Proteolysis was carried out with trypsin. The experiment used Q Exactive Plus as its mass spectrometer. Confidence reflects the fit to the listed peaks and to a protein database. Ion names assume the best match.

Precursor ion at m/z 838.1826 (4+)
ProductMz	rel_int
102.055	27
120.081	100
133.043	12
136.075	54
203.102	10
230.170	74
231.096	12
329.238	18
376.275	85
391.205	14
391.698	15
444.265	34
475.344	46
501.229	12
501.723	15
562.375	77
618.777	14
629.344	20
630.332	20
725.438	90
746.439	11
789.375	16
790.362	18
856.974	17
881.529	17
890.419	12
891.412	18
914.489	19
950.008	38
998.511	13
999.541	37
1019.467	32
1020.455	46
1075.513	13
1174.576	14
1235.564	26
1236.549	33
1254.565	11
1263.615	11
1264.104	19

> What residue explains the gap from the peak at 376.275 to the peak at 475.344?
It works out to 99.069, which fits valine (V) (residue mass 99.068).

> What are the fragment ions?
y1 = 376.28 | y2 = 475.34 | y3 = 562.38 | y4 = 725.44 | y6 = 881.53 | y11²⁺ = 856.97 | y12²⁺ = 914.49 | y13²⁺ = 950.01 | y14²⁺ = 999.54 | b1 = 329.24 | b4 = 629.34 | b5 = 789.38 | b6 = 890.42 | b7 = 1019.47 | b19²⁺ = 1263.62 | b9-H2O = 1235.56 | b9-NH3 = 1236.55 | int TE-CO = 203.10 | int TE = 231.10 | immonium E = 102.06 | immonium F = 120.08 | immonium C(cam) = 133.04 | immonium Y = 136.08 | cleaved tag = 230.17

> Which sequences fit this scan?
- (tmt)-VNGEC(cam)TEFSVVADK(tmt)TEEDGVYSVK(tmt) - confident

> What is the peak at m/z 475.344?
For m/z 475.344, the assignment is y2: the last 2 residues (VK), charge 1+.

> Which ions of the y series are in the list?
y1, y2, y3, y4, y6, y11, y12, y13 and y14.

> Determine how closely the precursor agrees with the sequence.
Calc. m/z 838.1824, error +0.3 ppm.